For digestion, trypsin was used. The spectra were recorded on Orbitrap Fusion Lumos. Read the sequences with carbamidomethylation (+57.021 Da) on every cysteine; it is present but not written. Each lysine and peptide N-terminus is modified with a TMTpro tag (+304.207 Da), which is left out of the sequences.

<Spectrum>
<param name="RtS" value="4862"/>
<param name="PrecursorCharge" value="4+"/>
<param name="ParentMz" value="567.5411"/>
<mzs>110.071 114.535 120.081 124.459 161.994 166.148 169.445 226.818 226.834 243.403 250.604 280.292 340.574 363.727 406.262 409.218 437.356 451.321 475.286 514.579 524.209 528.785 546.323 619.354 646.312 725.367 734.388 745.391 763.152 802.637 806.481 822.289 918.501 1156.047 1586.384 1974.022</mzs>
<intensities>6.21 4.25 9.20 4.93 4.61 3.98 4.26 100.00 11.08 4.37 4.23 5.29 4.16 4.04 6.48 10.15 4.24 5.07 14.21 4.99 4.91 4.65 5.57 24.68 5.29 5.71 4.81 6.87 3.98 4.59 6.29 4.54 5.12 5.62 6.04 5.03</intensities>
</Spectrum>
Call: TCAFIDAEHALDPIYAR (fairly confident, 90%)
PTMs: only the fixed ones; Formula: C95[13C]7H156N24[15N]2O30S; Precursor mass error: -1.1 ppm
Assignments: 409.22 (y3); 619.35 (y5); 734.39 (y6); 918.50 (y8); 406.26 (b1); 110.07 (immonium H); 120.08 (immonium F)